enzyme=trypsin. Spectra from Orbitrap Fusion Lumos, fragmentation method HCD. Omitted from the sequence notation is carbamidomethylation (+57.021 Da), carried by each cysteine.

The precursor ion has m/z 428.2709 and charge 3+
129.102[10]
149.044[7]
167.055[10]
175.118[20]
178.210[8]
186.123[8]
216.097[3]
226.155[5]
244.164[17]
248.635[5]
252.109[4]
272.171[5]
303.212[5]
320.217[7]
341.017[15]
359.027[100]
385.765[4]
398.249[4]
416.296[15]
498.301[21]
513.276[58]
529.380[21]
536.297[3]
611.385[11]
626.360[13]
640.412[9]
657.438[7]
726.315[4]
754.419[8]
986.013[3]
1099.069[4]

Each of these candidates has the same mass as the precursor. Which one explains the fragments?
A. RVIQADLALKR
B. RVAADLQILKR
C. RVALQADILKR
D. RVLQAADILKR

The peptide is RVAADLQILKR (B).

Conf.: 0.99
Fragment ions: y1 (175.118) | y2 (303.212) | y6^2+ (385.765) | b4 (398.249) | y3 (416.296) | b5 (513.276) | y4 (529.380) | b6 (626.360) | y5-17 (640.412) | y5 (657.438) | b7 (754.419)